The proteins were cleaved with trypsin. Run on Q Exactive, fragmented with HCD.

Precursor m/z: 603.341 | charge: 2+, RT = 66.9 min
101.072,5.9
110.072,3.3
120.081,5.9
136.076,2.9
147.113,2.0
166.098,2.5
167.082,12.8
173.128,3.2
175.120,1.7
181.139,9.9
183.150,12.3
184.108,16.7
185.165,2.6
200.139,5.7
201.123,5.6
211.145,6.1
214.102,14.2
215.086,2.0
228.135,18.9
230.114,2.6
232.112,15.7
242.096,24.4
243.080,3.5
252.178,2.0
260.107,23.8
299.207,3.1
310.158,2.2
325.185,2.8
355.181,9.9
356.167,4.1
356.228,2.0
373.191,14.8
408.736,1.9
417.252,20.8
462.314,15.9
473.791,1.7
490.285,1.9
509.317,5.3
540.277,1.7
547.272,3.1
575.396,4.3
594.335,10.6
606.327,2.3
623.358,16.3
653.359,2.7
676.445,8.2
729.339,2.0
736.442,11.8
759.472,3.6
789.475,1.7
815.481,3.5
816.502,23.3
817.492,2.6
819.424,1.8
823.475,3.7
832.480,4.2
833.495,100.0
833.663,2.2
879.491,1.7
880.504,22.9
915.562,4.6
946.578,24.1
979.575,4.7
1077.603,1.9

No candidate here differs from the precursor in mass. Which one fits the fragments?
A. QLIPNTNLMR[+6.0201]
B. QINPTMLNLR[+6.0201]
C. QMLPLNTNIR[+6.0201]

Candidate C. How many b and y ions does each candidate match? 2 for A, 2 for B and 10 for C.

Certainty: high, 99%
Annotated peaks: y(1) +R[+6.0201] = 181.139, y(4) +TNI = 509.317, y(5) +N = 623.358, y(6) +L = 736.442, y(7) +P = 833.495, y(7)^2+ = 417.252, y(8) +L = 946.578, y(8)^2+ = 473.791, b(2) +QM = 260.107, b(3) +L = 373.191, y(5)-17 = 606.327, y(7)-18 = 815.481, y(7)-17^2+ = 408.736, b(2)-18 = 242.096, b(2)-17 = 243.080, b(3)-18 = 355.181, b(3)-17 = 356.167, a(1) = 101.072, a(2) = 232.112, precursor-18^2+ = 594.335, int(LP-28) = 183.150, int(LN-28) = 200.139, int(LP) = 211.145, int(LN) = 228.135, int(PLN) = 325.185, int(PLNTN) = 540.277, int(PLNTNI) = 653.359